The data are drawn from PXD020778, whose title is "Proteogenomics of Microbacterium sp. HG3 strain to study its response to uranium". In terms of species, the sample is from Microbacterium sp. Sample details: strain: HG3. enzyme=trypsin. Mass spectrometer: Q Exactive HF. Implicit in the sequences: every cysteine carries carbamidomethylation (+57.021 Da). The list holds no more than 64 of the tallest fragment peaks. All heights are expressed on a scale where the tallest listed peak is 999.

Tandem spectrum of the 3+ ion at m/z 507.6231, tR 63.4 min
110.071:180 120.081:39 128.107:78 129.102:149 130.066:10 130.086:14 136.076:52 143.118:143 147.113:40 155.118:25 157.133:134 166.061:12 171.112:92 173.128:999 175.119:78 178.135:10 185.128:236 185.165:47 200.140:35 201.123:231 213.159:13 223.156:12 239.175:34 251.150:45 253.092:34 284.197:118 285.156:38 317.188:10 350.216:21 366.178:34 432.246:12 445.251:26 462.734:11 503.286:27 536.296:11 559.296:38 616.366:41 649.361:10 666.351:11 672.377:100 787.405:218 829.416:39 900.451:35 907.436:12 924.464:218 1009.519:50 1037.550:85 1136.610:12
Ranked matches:
1. TVIAVLHDLNQAAR	99%
Modifications: none; Molecular formula: C66H113N21O20; Monoisotopic mass: 1519.8471 Da; Share of listed intensity explained: 80%; Backbone bonds with an ion: 10 of 13; Neutral mass: 1519.847 Da; Order taken from the database: T1-V2, I3-A4
Fragment assignments: 175.12 y1; 317.19 y3; 445.25 y4; 559.30 y5; 672.38 y6; 787.41 y7; 924.46 y8; 462.73 y8(2+); 1037.55 y9; 1136.61 y10; 201.12 b2; 907.44 y8-17; 173.13 a2; 143.12 internal-AV-28; 157.13 internal-IA-28; 171.11 internal-AV; 185.13 internal-IA; 185.17 internal-VI-28; 213.16 internal-VI; 223.16 internal-LH-28; 251.15 internal-LH; 253.09 internal-HD; 284.20 internal-VIA; 350.22 internal-VLH; 366.18 internal-LHD; 110.07 Imm-H